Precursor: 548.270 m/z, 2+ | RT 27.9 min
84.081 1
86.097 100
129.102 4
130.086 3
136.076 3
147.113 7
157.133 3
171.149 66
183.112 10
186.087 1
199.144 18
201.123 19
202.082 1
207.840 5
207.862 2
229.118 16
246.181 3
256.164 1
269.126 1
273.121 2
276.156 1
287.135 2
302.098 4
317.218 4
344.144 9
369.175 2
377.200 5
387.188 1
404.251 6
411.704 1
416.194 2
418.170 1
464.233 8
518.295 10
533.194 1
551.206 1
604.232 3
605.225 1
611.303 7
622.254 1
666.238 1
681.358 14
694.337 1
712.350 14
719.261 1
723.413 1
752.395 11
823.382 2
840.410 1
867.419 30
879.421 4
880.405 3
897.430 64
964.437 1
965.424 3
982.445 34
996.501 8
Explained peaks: 84.081 Imm-K-NH3, 86.097 Imm-L/I, 129.102 y1-H2O, 130.086 y1-NH3, 136.076 Imm-Y, 147.113 y1, 201.123 a2, 202.082 internal-NS, 229.118 b2, 246.181 y2, 273.121 internal-NSA, 302.098 internal-DDA, 317.218 y3, 344.144 b3, 404.251 y4, 518.295 y5, 681.358 y6, 752.395 y7, 867.419 y8, 964.437 y9-H2O, 965.424 y9-NH3, 982.445 y9
Rank 1: IDDAYNSAVK (very high, 99%)
Elemental formula: C47H74N12O18; Theoretical neutral mass: 1094.5244 Da; Explained intensity: 53%; Backbone bonds with an ion: 9 of 9; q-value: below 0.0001; Protein match: Dipeptide/oligopeptide ABC transporter periplasmic protein (RAM_41245, A0A9R0P5V1); Position in protein: 524-533; Organism: Amycolatopsis mediterranei
Probably co-isolated: VVGQTFSTEK (2+), giving 199.144 b2, 256.164 b3, 276.156 y2, 377.200 y3, 464.233 y4, 611.303 y5, 712.350 y6, 840.410 y7, 897.430 y8, 996.501 y9

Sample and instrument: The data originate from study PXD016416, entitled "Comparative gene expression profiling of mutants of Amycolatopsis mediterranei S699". Species: Amycolatopsis mediterranei S699. The sample: material: cells. Digest: trypsin. These spectra were measured on Q Exactive.